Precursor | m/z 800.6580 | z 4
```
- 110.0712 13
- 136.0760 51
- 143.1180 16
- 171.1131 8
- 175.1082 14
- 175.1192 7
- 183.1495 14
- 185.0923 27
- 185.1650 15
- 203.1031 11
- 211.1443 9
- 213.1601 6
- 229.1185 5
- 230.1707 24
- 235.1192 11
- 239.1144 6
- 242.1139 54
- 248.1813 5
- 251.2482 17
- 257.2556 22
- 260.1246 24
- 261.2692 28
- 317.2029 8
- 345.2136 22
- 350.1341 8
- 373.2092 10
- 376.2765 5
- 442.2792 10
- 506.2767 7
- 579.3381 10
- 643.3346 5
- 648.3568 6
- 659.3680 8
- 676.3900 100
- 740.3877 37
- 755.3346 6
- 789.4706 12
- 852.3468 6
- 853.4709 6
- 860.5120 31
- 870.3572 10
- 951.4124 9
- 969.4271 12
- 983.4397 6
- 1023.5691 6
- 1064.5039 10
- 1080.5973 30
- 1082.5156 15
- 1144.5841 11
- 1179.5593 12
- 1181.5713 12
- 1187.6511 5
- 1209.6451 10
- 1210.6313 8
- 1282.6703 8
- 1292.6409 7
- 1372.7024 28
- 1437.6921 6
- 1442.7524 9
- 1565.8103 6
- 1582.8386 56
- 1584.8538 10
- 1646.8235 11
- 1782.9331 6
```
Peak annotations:
175.1192 y1
506.2767 y4
643.3346 y5
740.3877 y6
853.4709 y7
1144.5841 y10
1646.8235 y14
203.1031 b2
260.1246 b3
373.2092 b4
442.2792 y4-64
579.3381 y5-64
676.3900 y6-64
789.4706 y7-64
860.5120 y8-64
1023.5691 y9-64
1080.5973 y10-64
1209.6451 y11-64
1372.7024 y12-64
1582.8386 y14-64
185.0923 b2-18
242.1139 b3-18
175.1082 a2
345.2136 a4
350.1341 internal YEG
110.0712 Imm-H
136.0760 Imm-Y
Putative peptide: TTGIVLDSGDGVTHTVPIYEGYALPHAIM(ox)R
Reliability: 90%
PTMs: oxidation on M29 | Mass error: +0.3 ppm | Matched intensity: 62% | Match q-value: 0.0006 | Neutral mass: 3198.603 Da | Order not shown by the fragments: V5-V16, P17-E20, G21-A23, A27-M29

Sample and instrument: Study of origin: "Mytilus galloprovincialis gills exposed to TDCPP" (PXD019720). The sample was prepared from Mytilus galloprovincialis. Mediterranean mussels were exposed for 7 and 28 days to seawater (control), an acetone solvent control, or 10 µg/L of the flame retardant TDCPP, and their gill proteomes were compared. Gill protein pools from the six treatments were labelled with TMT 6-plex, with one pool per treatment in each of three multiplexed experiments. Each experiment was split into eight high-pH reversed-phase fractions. Recorded for this sample: run type: fraction series; material: gills; mixed conditions: control, solvent control (acetone) and TDCPP 10 µg/L at 7 and 28 days; extract: high pH reversed-phase peptide fraction; fraction: fraction 7. Protease used: trypsin. The instrument was LTQ Orbitrap Elite.